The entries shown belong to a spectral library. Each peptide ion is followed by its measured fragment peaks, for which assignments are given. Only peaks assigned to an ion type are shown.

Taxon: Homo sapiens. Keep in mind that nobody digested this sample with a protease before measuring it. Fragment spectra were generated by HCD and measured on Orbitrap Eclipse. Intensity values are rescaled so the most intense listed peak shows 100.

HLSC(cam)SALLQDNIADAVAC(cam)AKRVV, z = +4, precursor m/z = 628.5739
moz 230.076, int 13, ion DN internal
moz 242.149, int 12, ion LQ internal
moz 244.092, int 11, ion QD internal
moz 251.150, int 23, ion b2+
moz 272.160, int 36, ion SAL internal
moz 319.638, int 11, ion b6-H2O++
moz 328.645, int 9, ion b6++
moz 385.243, int 34, ion SALL internal
moz 487.285, int 12, ion y9++
moz 544.800, int 13, ion y10++
moz 567.239, int 14, ion b5-H2O+
moz 580.318, int 50, ion y11++
moz 636.862, int 14, ion y12++
moz 638.275, int 20, ion b6-H2O+
moz 656.283, int 73, ion b6+
moz 693.885, int 22, ion y13++
moz 732.420, int 18, ion y6+
moz 751.391, int 54, ion y14++
moz 769.366, int 100, ion b7+
moz 803.456, int 42, ion y7+
moz 806.420, int 12, ion y15-H2O++
moz 806.915, int 31, ion y15-NH3++
moz 815.424, int 51, ion y15++
moz 871.967, int 21, ion y16++
moz 872.468, int 28, ion y16++ isotope
moz 882.452, int 26, ion b8+
moz 902.526, int 17, ion y8+
moz 973.561, int 23, ion y9+
moz 1088.585, int 25, ion y10+
moz 1159.621, int 33, ion y11+
Conf.: near certain

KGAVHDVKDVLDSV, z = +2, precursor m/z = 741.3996
moz 187.106, int 23, ion y2-H2O+
moz 203.065, int 15, ion DS internal
moz 205.115, int 27, ion y2+
moz 253.092, int 22, ion HD internal
moz 328.233, int 18, ion a4+
moz 352.162, int 17, ion VHD internal
moz 356.230, int 35, ion b4+
moz 465.294, int 15, ion a5+
moz 466.755, int 15, ion b9-H2O++
moz 475.759, int 31, ion b9++
moz 493.288, int 35, ion b5+
moz 525.291, int 37, ion b10++
moz 532.302, int 16, ion y5+
moz 581.833, int 54, ion b11++
moz 608.316, int 56, ion b6+
moz 639.348, int 100, ion b12++
moz 679.388, int 16, ion a7+
moz 682.864, int 39, ion b13++
moz 707.385, int 54, ion b7+
moz 732.398, int 36, ion precursor-H2O++
moz 775.421, int 18, ion y7+
moz 835.477, int 27, ion b8+
moz 950.506, int 29, ion b9+
moz 1049.568, int 40, ion b10+
moz 1126.575, int 26, ion y10+
moz 1162.656, int 27, ion b11+
Conf.: near certain

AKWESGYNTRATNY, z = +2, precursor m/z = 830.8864
moz 136.074, int 16, ion Imm-Y
moz 159.090, int 36, ion Imm-W
moz 183.113, int 7, ion b2-NH3+
moz 200.138, int 47, ion b2+
moz 316.129, int 11, ion WE internal
moz 386.218, int 24, ion b3+
moz 515.259, int 7, ion b4+
moz 624.304, int 9, ion y5+
moz 725.357, int 12, ion y6+
moz 795.375, int 11, ion y13++
moz 822.386, int 11, ion b7+
moz 839.401, int 20, ion y7+
moz 1002.469, int 14, ion y8+
moz 1059.481, int 43, ion y9+
moz 1128.494, int 6, ion y10-H2O+
moz 1146.516, int 100, ion y10+
moz 1257.550, int 13, ion y11-H2O+
moz 1275.554, int 74, ion y11+
moz 1444.595, int 7, ion y12-NH3+
moz 1461.636, int 86, ion y12+
Conf.: near certain

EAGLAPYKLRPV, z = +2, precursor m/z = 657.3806
moz 143.116, int 3, ion GL-CO internal
moz 171.111, int 4, ion GL internal
moz 173.091, int 6, ion a2+
moz 183.075, int 11, ion b2-H2O+
moz 201.086, int 5, ion b2+
moz 215.138, int 5, ion y2+
moz 233.127, int 5, ion PY-CO internal
moz 240.097, int 3, ion b3-H2O+
moz 242.149, int 5, ion AGL internal
moz 258.107, int 18, ion b3+
moz 261.122, int 3, ion PY internal
moz 343.198, int 11, ion a4+
moz 353.181, int 8, ion b4-H2O+
moz 371.196, int 7, ion b4+
moz 389.218, int 4, ion PYK internal
moz 414.235, int 6, ion a5+
moz 424.220, int 3, ion b5-H2O+
moz 436.771, int 15, ion y7++
moz 442.231, int 5, ion b5+
moz 472.289, int 11, ion y8++
moz 484.321, int 8, ion y4+
moz 557.341, int 7, ion y10++
moz 592.856, int 3, ion y11++
moz 612.416, int 8, ion y5+
moz 648.374, int 17, ion precursor-H2O++
moz 775.477, int 11, ion y6+
moz 872.531, int 100, ion y7+
moz 943.567, int 33, ion y8+
moz 1113.669, int 8, ion y10+
Conf.: near certain

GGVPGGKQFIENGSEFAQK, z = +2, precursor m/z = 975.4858
moz 120.079, int 12, ion Imm-F
moz 129.101, int 37, ion y1-H2O+
moz 155.081, int 12, ion PG internal
moz 186.122, int 16, ion a3+
moz 212.102, int 21, ion PGG internal
moz 257.159, int 15, ion y2-H2O+
moz 258.144, int 28, ion y2-NH3+
moz 275.171, int 16, ion y2+
moz 340.197, int 57, ion PGGK internal
moz 346.207, int 26, ion y3+
moz 468.256, int 13, ion PGGKQ internal
moz 493.278, int 19, ion y4+
moz 615.320, int 20, ion PGGKQF internal
moz 860.426, int 19, ion y16-NH3++
moz 868.934, int 100, ion y16++
moz 880.413, int 18, ion y8+
moz 1009.459, int 29, ion y9+
moz 1122.534, int 20, ion y10+
moz 1269.603, int 22, ion y11+
moz 1380.637, int 11, ion y12-NH3+
moz 1397.661, int 19, ion y12+
moz 1736.844, int 11, ion y16+
Conf.: near certain